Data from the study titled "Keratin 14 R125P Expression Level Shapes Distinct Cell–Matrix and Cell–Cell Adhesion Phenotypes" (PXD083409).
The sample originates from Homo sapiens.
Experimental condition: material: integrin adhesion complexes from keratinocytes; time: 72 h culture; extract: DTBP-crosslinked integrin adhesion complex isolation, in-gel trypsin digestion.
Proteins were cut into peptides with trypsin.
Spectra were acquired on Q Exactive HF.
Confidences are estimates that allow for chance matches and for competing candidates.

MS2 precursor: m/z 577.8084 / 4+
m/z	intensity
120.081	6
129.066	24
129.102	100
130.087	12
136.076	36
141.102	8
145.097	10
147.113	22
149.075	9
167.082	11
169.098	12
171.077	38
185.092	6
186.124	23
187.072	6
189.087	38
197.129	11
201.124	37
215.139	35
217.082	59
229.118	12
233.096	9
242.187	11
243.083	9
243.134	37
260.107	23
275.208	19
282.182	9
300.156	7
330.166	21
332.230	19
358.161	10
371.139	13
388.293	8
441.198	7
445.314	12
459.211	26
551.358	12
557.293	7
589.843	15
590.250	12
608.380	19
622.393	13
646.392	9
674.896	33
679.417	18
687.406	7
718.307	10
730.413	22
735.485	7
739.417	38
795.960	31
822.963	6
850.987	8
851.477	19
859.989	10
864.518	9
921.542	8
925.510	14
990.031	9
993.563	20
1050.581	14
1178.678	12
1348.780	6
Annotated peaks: y1 +K (147.113); y2 +K (275.208); y3 +L (388.293); y4 +Y (551.358); y5 +A (622.393); y7 +EL (864.518); y8 +E (993.563); y9 +K(+57.02) (1178.678); y9^2+ (589.843); y10^2+ +L (646.392); y11 +G (1348.780); y11^2+ (674.896); y12^2+ +E (739.417); y13^2+ +I (795.960); y14^2+ +Q (859.989); y15^2+ +M (925.510); y16^2+ +E (990.031); b2 +TD (217.082); b3 +L (330.166); b4 +E (459.211); b5 +M (590.250); b6 +Q (718.307); y1-18 (129.102); y1-17 (130.087); y12-18^2+ (730.413); y14-18^2+ (850.987); y14-17^2+ (851.477); b4-18 (441.198); a2 (189.087); internal EG (187.072); internal DL-28 (201.124); internal LE-28 (215.139); internal DL (229.118); internal LK (242.187); internal LE (243.134); internal MQ (260.107); internal IEG (300.156); internal DLE (358.161); internal LK(+57.02)EE (557.293); imm Y (136.076)
Call: TDLEMQIEGLK(+57.02)EELAYLKK
Reliability: 0.55
Close rivals: TDLEMQIEGLKEELAYLK(+57.02)K (confidence 0.15)
Neutral mass: 2307.204 Da